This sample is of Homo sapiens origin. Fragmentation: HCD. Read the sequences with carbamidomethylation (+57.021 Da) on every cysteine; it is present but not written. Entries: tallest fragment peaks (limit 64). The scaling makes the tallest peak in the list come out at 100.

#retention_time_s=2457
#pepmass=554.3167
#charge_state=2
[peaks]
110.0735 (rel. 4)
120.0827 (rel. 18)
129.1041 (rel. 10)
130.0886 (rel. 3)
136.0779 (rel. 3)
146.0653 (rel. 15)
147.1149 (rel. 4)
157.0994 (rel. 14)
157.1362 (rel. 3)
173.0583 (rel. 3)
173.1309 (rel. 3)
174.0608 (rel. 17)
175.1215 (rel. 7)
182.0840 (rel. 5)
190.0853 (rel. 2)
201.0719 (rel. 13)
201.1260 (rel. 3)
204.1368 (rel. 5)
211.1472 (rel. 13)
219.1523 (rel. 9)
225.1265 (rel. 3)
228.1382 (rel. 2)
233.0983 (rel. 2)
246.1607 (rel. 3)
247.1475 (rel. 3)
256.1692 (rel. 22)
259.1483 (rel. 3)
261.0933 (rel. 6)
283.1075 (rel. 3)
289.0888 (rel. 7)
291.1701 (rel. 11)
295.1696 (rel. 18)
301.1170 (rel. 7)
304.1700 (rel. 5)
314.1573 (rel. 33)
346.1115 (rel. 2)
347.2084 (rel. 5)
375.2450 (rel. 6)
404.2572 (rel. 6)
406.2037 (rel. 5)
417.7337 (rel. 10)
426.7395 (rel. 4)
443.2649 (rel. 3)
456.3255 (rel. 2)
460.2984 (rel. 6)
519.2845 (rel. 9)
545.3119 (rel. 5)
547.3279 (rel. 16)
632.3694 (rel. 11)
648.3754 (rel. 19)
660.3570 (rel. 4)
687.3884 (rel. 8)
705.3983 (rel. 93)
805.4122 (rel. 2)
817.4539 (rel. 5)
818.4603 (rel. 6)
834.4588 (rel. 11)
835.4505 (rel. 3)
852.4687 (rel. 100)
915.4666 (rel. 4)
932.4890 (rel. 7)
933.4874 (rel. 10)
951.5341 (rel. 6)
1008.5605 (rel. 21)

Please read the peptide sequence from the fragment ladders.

The neutral mass of the precursor (m/z 554.3167, 2+) is 1106.619 Da.

y ladder as read from the C-terminus, with water plus a proton (19.018) as the base:
y1 175.1215: +156.1037 = R
y2 246.1607: +71.0392 = A
y3 347.2084: +101.0477 = T
y4 460.2984: +113.0900 = L/I
y5 547.3279: +87.0295 = S
y6 648.3754: +101.0475 = T
y7 705.3983: +57.0229 = G
y8 852.4687: +147.0704 = F
y9 951.5341: +99.0654 = V
y10 1008.5605: +57.0264 = G
Between the last y ion and the whole peptide (MH+): 99.07 = V

Reading from the N-terminal end, the b series starts at a proton (1.007):
b(n) 157.0994: +156.0921 = a gap, perhaps R, or G + V
b(n) 256.1692: +99.0698 = V

Assigned peptide VGVFGTSLTAR, theoretical mass 1106.608 Da. The ladders do not distinguish L from I.

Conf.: 0.99
Annotated peaks: 120.0827 imm. F; 129.1041 a2; 157.0994 b2; 173.1309 int. SL-CO; 175.1215 y1; 201.1260 int. SL; 219.1523 int. VF-CO; 246.1607 y2; 247.1475 int. VF; 256.1692 b3; 304.1700 int. GVF; 347.2084 y3; 417.7337 y8-H2O++; 426.7395 y8++; 443.2649 y4-NH3; 460.2984 y4; 545.3119 p-H2O++; 547.3279 y5; 648.3754 y6; 687.3884 y7-H2O; 705.3983 y7; 834.4588 y8-H2O; 852.4687 y8; 951.5341 y9; 1008.5605 y10